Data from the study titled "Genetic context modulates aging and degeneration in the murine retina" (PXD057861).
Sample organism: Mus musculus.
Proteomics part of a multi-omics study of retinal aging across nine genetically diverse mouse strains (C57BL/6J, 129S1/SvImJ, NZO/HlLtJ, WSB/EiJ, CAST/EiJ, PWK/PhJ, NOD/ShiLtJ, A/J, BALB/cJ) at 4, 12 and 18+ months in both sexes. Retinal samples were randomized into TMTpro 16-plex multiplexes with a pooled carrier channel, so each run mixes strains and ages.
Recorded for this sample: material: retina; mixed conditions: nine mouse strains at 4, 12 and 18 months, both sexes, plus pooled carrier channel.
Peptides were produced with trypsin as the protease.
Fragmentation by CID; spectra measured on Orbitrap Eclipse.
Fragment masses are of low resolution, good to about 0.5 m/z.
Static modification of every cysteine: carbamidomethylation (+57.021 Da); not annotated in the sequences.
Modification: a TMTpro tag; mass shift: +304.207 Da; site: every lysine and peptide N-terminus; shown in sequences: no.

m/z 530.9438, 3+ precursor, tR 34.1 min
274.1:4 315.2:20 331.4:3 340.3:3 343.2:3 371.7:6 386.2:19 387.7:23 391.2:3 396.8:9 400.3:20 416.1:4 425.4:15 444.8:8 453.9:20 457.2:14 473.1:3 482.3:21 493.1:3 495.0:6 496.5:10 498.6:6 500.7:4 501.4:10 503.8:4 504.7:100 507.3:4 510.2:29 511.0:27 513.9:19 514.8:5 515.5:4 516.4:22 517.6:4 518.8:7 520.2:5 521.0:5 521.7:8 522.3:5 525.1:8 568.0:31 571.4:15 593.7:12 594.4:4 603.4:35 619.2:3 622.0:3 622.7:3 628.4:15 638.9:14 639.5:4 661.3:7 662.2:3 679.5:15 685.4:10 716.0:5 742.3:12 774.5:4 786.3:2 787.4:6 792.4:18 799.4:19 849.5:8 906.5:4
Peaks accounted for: y3 +GT(-18.01)R 315.2; y4 +A 386.2; y5 +A 457.2; y7 +GG 571.4; y8 +G 628.4; y9 +G 685.4; y9++ 343.2; y10 +G 742.3; y10++ 371.7; y11 +G 799.4; y11++ 400.3; y13++ +TL 507.3; b4 679.5; b5 +L 792.4; b6 +G 849.5; b6++ 425.4; b7 +G 906.5; b8++ +G 482.3; b11++ +GGG 568.0; b12++ +A 603.4; b13++ +A 638.9; b4-H2O 661.3; b5-H2O 774.5; b4-H2O iso1 662.2
Proposed peptides:
- GSETLGGGGGGAAGT(-18.01)R (fairly confident)
Formula: C58[13C]7H108N20[15N]2O24; Theoretical neutral mass: 1589.8082 Da; Mass error: +0.8 ppm; Bonds covered: 10 of 15; Protein match: Sodium- and chloride-dependent GABA transporter 3 (Slc6a11, P31650); Protein positions: 20-35; Protein's organism: Mus musculus; Residues whose order the peaks leave open: G1-E3, G14-R16